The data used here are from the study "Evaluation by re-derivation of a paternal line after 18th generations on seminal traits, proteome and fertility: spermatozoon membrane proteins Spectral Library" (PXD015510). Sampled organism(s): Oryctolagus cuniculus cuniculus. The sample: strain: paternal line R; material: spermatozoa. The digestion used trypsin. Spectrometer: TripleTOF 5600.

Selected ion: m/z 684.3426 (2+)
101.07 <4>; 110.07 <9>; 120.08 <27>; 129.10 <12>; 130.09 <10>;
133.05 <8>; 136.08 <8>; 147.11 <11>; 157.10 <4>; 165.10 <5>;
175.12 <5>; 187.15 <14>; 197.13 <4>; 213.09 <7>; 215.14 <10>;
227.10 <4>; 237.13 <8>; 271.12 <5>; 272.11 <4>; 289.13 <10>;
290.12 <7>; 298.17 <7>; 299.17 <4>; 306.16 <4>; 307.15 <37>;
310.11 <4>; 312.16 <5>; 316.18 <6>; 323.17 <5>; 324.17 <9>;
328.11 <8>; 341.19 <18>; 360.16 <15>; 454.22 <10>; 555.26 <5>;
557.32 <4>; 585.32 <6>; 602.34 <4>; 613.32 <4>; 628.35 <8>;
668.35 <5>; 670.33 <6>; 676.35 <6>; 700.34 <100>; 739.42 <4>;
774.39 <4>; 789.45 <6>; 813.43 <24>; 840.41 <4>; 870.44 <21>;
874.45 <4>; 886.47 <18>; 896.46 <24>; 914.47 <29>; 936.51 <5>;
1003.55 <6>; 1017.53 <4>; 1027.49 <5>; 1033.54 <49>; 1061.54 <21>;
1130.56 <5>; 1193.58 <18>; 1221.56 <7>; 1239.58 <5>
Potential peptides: {"SPRPFDLTFC[Carbamidomethyl]K": "high, 99%"}
Modified residues: carbamidomethylation on C10
Elemental formula: C62H94N16O17S
Error: +0.2 ppm
Intensity explained: 69%
Neutral mass: 1366.671 Da
Peak identities:
ion	m/z
imm(F)	120.08
y1-H2O	129.10
y1-NH3	130.09
y1	147.11
a2	157.10
internal LT-CO	187.15
internal LT-H2O	197.13
internal LT	215.14
y2-H2O	289.13
y2-NH3	290.12
y2	307.15
b3-NH3	324.17
b3	341.19
internal PFD	360.16
y3	454.22
y4	555.26
a5	557.32
b5	585.32
y5	668.35
b6	700.34
b7	813.43
b8-H2O	896.46
b8	914.47
y8	1027.49
a9	1033.54
b9	1061.54
a10	1193.58
b10	1221.56